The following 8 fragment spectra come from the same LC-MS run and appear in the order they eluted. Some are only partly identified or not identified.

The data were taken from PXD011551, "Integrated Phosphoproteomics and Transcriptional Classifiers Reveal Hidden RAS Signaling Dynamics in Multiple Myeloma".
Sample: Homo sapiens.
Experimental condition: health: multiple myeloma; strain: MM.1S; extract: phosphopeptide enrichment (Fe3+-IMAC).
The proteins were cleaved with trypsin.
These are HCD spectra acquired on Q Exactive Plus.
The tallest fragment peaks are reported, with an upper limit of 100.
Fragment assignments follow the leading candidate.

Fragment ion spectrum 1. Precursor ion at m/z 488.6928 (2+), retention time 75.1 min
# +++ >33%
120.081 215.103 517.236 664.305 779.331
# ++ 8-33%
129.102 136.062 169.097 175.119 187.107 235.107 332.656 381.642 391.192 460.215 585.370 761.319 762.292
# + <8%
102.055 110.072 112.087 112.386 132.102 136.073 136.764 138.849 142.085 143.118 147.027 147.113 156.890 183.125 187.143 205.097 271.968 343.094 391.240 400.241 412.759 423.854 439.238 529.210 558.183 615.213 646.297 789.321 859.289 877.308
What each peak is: 175.119 is y1 +R, 391.192 is y3 +SE, 558.183 is y4 +S[+79.9663], 615.213 is y5 +G, 762.292 is y6 +F, 381.642 is y6^2+, 877.308 is y7 +D, 215.103 is b2 +VD, 460.215 is y4-H3PO4, 517.236 is y5-H3PO4, 664.305 is y6-H3PO4, 332.656 is y6-H3PO4^2+, 779.331 is y7-H3PO4, 859.289 is y7-H2O, 187.107 is a2, 205.097 is internal-FG, 102.055 is E immonium, 112.087 is R-NH3 immonium, 120.081 is F immonium
Rank 1: VDFGS[+79.9663]SER, strong

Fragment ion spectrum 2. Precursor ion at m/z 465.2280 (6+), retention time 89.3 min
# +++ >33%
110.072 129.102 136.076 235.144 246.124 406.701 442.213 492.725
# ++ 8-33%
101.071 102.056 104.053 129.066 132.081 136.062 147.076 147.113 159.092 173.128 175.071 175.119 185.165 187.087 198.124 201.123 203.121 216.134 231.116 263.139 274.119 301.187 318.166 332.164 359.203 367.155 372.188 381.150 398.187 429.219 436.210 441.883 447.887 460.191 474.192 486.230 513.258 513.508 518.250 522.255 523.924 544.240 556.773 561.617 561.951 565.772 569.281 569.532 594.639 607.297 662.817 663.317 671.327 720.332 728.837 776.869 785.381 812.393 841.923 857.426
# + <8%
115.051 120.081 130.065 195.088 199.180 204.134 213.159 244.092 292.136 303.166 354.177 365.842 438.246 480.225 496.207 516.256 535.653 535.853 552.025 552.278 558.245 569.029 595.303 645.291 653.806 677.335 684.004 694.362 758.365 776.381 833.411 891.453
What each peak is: 175.119 is y1 +R, 359.203 is y3 +PS, 812.393 is y6 +HC[+57.0215]R, 406.701 is y6^2+, 492.725 is y8^2+ +GD, 556.773 is y9^2+ +K, 607.297 is y10^2+ +T, 671.327 is y11^2+ +Q, 447.887 is y11^3+, 728.837 is y12^2+ +D, 486.230 is y12^3+, 785.381 is y13^2+ +L, 523.924 is y13^3+, 841.923 is y14^2+ +I, 561.617 is y14^3+, 891.453 is y15^2+ +V, 594.639 is y15^3+, 684.004 is y17^3+ +HM, 201.123 is b2 +IS, 292.136 is b8^3+, 398.187 is y6-NH3^2+, 662.817 is y11-NH3^2+, 720.332 is y12-NH3^2+, 776.381 is y13-H2O^2+, 776.869 is y13-NH3^2+, 833.411 is y14-NH3^2+, 544.240 is b10-NH3^2+, 173.128 is a2, 303.166 is internal-SSK, 101.071 is Q immonium, 104.053 is M immonium, 110.072 is H immonium, 561.951 is y14^3+ M+1, 663.317 is y11-NH3^2+ M+1
Rank 1: ISSKS[+79.9663]PGHMVILDQTKGDHC[+57.0215]RPSR, moderate; ISS[+79.9663]KSPGHMVILDQTKGDHC[+57.0215]RPSR, very weak
Same sequence; the site is what is uncertain.

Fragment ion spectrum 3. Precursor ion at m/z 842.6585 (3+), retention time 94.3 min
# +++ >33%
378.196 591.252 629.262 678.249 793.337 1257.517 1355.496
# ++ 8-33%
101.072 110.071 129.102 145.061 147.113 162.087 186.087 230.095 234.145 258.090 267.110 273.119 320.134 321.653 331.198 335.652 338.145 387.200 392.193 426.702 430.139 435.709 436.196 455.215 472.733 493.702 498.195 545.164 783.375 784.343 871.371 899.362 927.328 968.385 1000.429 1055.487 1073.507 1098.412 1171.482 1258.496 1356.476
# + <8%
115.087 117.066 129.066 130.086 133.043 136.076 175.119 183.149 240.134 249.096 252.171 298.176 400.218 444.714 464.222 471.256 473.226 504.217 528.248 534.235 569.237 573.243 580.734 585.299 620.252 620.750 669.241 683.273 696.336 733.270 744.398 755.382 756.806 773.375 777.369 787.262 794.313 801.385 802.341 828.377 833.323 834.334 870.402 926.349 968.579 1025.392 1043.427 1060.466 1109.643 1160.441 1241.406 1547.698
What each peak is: 147.113 is y1 +K, 234.145 is y2 +S, 331.198 is y3 +P, 498.195 is y4 +S[+79.9663], 569.237 is y5 +A, 683.273 is y6 +N, 926.349 is y8 +DQ, 1098.412 is y10 +GD, 1355.496 is y12 +PC[+57.0215], 678.249 is y12^2+, 267.110 is b2 +HE, 338.145 is b3 +A, 899.362 is b8, 493.702 is b9^2+ +S, 1043.427 is b10 +G, 1171.482 is b11 +Q, 129.102 is y1-H2O, 130.086 is y1-NH3, 400.218 is y4-H3PO4, 471.256 is y5-H3PO4, 585.299 is y6-H3PO4, 794.313 is y7-NH3, 828.377 is y8-H3PO4, 1000.429 is y10-H3PO4, 1241.406 is y11-NH3, 580.734 is y11-H3PO4^2+, 1257.517 is y12-H3PO4, 629.262 is y12-H3PO4^2+, 669.241 is y12-H2O^2+, 733.270 is y13-H2O^2+, 249.096 is b2-H2O, 320.134 is b3-H2O, 504.217 is b5-H2O, 591.252 is b6-H3PO4, 801.385 is b8-H3PO4, 968.385 is b9-H2O, 444.714 is b9-H3PO4^2+, 473.226 is b10-H3PO4^2+, 1073.507 is b11-H3PO4, 871.371 is a8, 117.066 is internal-SG-CO, 145.061 is internal-SG, 186.087 is internal-GQ, 230.095 is internal-PC[+57.0215]-CO, 258.090 is internal-PC[+57.0215], 273.119 is internal-SGQ, 298.176 is internal-PIS, 430.139 is internal-PC[+57.0215]GD, 545.164 is internal-PC[+57.0215]GDD, 101.072 is Q immonium, 110.071 is H immonium, 133.043 is C(cam) immonium
Rank 1: HEAPSS[+79.9663]PISGQPC[+57.0215]GDDQNAS[+79.9663]PSK, moderate; HEAPS[+79.9663]SPISGQPC[+57.0215]GDDQNAS[+79.9663]PSK, very weak
Same sequence; the site is what is uncertain.

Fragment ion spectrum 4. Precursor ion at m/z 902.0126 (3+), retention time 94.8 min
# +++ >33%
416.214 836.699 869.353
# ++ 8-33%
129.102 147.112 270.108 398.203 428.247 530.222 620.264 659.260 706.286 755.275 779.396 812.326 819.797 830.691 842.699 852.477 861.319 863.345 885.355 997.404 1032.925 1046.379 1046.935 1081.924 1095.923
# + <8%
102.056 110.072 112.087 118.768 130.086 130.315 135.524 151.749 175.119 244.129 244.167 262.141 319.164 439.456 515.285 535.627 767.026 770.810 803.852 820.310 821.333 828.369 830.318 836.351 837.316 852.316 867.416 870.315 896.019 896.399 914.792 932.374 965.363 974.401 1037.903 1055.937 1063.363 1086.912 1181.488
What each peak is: 147.112 is y1 +K, 262.141 is y2 +D, 319.164 is y3 +G, 416.214 is y4 +P, 515.285 is y5 +V, 530.222 is b4, 659.260 is b5 +E, 885.355 is b7 +PE, 755.275 is b12^2+, 819.797 is b13^2+ +E, 870.315 is b14^2+ +T, 129.102 is y1-H2O, 130.086 is y1-NH3, 244.129 is y2-H2O, 398.203 is y4-H2O, 867.416 is y9-H3PO4, 837.316 is y15-NH3^2+, 974.401 is y18-H3PO4^2+, 620.264 is b10-H3PO4^2+, 706.286 is b12-H3PO4^2+, 770.810 is b13-H3PO4^2+, 821.333 is b14-H3PO4^2+, 861.319 is b14-H2O^2+, 1046.379 is b18-H3PO4^2+, 1095.923 is b19-H3PO4^2+, 869.353 is prec-H3PO4^3+, 896.019 is prec-H2O^3+, 270.108 is internal-PGD, 102.056 is E immonium, 112.087 is R-NH3 immonium
Rank 1: REEDEPEERS[+79.9663]GDETPGS[+79.9663]EVPGDK, strong; REEDEPEERS[+79.9663]GDET[+79.9663]PGSEVPGDK, very weak
Same sequence; the site is what is uncertain.

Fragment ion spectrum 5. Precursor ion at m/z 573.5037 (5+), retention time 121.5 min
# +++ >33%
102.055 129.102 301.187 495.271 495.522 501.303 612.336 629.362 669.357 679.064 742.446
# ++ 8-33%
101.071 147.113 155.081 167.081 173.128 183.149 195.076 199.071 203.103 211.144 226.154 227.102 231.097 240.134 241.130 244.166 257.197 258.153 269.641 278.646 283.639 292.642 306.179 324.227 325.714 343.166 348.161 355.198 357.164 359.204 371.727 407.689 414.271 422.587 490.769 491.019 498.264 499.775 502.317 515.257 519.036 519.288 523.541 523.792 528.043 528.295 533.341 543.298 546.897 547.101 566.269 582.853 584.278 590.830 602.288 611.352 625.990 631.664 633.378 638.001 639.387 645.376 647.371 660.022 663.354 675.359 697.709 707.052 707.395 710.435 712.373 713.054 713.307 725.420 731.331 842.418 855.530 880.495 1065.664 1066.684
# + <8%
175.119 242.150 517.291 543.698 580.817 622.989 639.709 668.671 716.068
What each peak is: 147.113 is y1 +K, 244.166 is y2 +P, 301.187 is y3 +G, 414.271 is y4 +L, 501.303 is y5 +S, 629.362 is y6 +Q, 742.446 is y7 +L, 371.727 is y7^2+, 855.530 is y8 +I, 1065.664 is y10 +PL, 533.341 is y10^2+, 710.435 is y13^2+ +PEK, 645.376 is y17^3+, 679.064 is y18^3+ +T, 258.153 is b2 +TR, 359.204 is b3 +T, 129.102 is y1-H2O, 226.154 is y2-H2O, 242.150 is y5-H2O^2+, 611.352 is y6-H2O, 612.336 is y6-NH3, 306.179 is y6-H2O^2+, 725.420 is y7-NH3, 241.130 is b2-NH3, 515.257 is b5-H3PO4, 602.288 is b6-H3PO4, 731.331 is b7-H3PO4, 324.227 is internal-PLI, 355.198 is internal-KPE, 101.071 is Q immonium, 102.055 is E immonium
Rank 1: TRTS[+79.9663]SSETEEKKPEKPLILQSLGPK, weak; TRTSS[+79.9663]SETEEKKPEKPLILQSLGPK, very weak; TRTSSS[+79.9663]ETEEKKPEKPLILQSLGPK, very weak; TRTSSSET[+79.9663]EEKKPEKPLILQSLGPK, very weak
Same sequence; the site is what is uncertain.

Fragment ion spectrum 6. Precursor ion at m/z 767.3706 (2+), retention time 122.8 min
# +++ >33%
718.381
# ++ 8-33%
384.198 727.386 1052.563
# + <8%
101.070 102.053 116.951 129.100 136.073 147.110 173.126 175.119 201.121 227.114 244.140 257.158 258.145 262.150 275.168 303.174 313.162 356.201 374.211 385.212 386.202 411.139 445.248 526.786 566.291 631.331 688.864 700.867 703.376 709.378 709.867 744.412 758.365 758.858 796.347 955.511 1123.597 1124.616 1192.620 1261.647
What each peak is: 175.119 is y1 +R, 303.174 is y2 +Q, 374.211 is y3 +A, 445.248 is y4 +A, 631.331 is y5 +W, 744.412 is y6 +L, 955.511 is y8 +PN, 1052.563 is y9 +P, 526.786 is y9^2+, 1123.597 is y10 +A, 244.140 is b2 +SR, 411.139 is b3 +S[+79.9663], 356.201 is y3-H2O, 727.386 is y6-NH3, 1192.620 is y11-H3PO4, 227.114 is b2-NH3, 313.162 is b3-H3PO4, 384.198 is b4-H3PO4, 1261.647 is b12-H3PO4, 718.381 is prec-H3PO4^2+, 758.365 is prec-H2O^2+, 758.858 is prec-NH3^2+, 101.070 is Q immonium
Rank 1: SRS[+79.9663]APPNLWAAQR, very strong

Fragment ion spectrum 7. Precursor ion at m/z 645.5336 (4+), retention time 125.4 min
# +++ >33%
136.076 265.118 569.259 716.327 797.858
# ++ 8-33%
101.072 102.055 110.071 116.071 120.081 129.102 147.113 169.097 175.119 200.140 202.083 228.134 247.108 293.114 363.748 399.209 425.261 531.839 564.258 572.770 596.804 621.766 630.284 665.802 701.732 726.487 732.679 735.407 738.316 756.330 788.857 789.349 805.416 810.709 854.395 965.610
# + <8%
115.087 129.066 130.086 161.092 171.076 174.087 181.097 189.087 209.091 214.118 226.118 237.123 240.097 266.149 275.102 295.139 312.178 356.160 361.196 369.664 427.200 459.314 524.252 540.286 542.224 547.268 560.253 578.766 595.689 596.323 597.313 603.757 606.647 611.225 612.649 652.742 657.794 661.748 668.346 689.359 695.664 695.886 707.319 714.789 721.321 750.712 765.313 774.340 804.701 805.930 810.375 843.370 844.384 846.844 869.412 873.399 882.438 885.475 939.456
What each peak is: 175.119 is y1 +R, 459.314 is y3 +KR, 714.789 is y11^2+, 765.313 is y12^2+ +T, 846.844 is y13^2+ +Y, 226.118 is b2 +QP, 774.340 is b7, 572.770 is y9-H3PO4^2+, 630.284 is y10-H3PO4^2+, 665.802 is y11-H3PO4^2+, 716.327 is y12-H3PO4^2+, 797.858 is y13-H3PO4^2+, 854.395 is y14-H3PO4^2+, 209.091 is b2-NH3, 356.160 is b3-NH3, 427.200 is b4-NH3, 542.224 is b5-NH3, 756.330 is b7-H2O, 869.412 is b8-H2O, 101.072 is a1, 102.055 is E immonium, 120.081 is F immonium, 136.076 is Y immonium
Rank 1: QPFADQSLYTADS[+79.9663]ENEEDKRR, strong

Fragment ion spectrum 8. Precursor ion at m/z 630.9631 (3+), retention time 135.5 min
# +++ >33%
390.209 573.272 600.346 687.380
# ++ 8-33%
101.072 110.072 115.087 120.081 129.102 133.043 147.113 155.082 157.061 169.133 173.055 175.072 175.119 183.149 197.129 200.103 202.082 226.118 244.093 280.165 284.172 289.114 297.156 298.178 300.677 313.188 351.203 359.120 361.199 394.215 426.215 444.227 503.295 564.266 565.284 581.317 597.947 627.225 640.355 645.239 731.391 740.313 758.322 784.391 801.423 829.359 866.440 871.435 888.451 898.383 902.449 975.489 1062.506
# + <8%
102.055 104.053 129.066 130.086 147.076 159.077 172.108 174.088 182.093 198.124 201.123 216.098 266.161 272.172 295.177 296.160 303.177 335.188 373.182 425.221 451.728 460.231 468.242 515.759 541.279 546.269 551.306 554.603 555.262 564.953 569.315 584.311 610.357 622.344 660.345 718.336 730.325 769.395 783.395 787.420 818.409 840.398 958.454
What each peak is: 175.119 is y1 +R, 303.177 is y2 +Q, 390.209 is y3 +S, 503.295 is y4 +I, 600.346 is y5 +P, 300.677 is y5^2+, 687.380 is y6 +S, 801.423 is y7 +N, 888.451 is y8 +S, 975.489 is y9 +S, 1062.506 is y10 +S, 645.239 is b5, 758.322 is b6 +L, 829.359 is b7 +A, 373.182 is y3-NH3, 335.188 is y6-H2O^2+, 784.391 is y7-NH3, 871.435 is y8-NH3, 958.454 is y9-NH3, 460.231 is b4-H3PO4, 627.225 is b5-H2O, 660.345 is b6-H3PO4, 740.313 is b6-H2O, 731.391 is b7-H3PO4, 818.409 is b8-H3PO4, 898.383 is b8-H2O, 730.325 is a6, 147.076 is internal-SS-CO, 157.061 is internal-SS-H2O, 159.077 is internal-AS, 174.088 is internal-SN-CO, 175.072 is internal-SS, 201.123 is internal-SL, 202.082 is internal-SN, 216.098 is internal-SQ, 280.165 is internal-SPI-H2O, 289.114 is internal-SSN, 298.178 is internal-SPI, 101.072 is Q immonium, 120.081 is F immonium
Rank 1: SRS[+79.9663]FSLASSSNSPISQR, strong